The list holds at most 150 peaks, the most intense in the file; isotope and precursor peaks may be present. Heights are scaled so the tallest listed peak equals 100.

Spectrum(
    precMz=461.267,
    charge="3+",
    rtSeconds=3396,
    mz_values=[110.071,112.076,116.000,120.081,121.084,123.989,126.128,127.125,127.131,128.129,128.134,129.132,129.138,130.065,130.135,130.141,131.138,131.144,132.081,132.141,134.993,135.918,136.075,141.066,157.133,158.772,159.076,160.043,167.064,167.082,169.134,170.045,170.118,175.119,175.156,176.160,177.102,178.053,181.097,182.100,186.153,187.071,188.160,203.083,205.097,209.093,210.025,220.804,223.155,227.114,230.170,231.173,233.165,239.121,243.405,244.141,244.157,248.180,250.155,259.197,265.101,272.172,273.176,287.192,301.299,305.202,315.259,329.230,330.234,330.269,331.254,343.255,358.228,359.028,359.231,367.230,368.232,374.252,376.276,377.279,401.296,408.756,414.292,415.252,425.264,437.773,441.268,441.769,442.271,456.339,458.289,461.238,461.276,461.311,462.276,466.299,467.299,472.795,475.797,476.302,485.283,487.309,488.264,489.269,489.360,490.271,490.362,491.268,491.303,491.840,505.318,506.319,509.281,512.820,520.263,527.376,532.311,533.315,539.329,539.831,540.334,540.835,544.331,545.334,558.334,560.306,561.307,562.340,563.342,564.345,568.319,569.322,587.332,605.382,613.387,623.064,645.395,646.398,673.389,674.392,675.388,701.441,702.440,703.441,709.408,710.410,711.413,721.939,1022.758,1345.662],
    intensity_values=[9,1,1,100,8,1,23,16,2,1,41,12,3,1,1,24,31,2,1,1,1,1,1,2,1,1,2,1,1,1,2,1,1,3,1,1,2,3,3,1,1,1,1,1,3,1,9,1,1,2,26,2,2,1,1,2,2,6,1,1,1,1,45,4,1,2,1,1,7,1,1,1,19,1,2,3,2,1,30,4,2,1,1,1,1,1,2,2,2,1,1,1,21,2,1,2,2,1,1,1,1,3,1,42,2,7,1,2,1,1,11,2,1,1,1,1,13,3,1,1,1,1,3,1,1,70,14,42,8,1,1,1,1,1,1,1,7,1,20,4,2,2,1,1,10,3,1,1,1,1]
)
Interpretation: (tmt)-GAMALFGEK(tmt)
Assignment confidence: 0.99
Formula: C57[13C]8H106N12[15N]2O16S
Matched intensity: 75%
Order not shown by the fragments: none
Marked peaks: y1 (376.276) | y2 (505.318) | y3 (562.340) | y4 (709.408) | b1 (287.192) | b2 (358.228) | b3 (489.269) | b4 (560.306) | b5 (673.389) | y2-H2O (487.309) | y2-H2O++ (244.157) | y3-H2O (544.331) | a1 (259.197) | a2 (330.234) | a4 (532.311) | a5 (645.395) | GE-CO internal (159.076) | FG-CO internal (177.102) | GE internal (187.071) | AM internal (203.083) | FG internal (205.097) | imm F (120.081) | intact tag (230.170) | reporter (126.128) | reporter (127.125) | reporter (127.131) | reporter (128.129) | reporter (128.134) | reporter (129.132) | reporter (129.138) | reporter (130.135) | reporter (130.141) | reporter (131.138) | reporter (131.144) | imm F 13C (121.084) | reporter 13C (132.141) | intact tag 13C (231.173) | b2 13C (359.231) | y1 13C (377.279) | b3 13C (490.271) | y2 13C (506.319) | a4 13C (533.315) | y3-H2O 13C (545.334) | b4 13C (561.307) | y3 13C (563.342) | y3 13C2 (564.345) | a5 13C (646.398) | b5 13C (674.392) | y4 13C (710.410) | y4 13C2 (711.413)

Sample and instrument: Proteolytic enzyme: trypsin.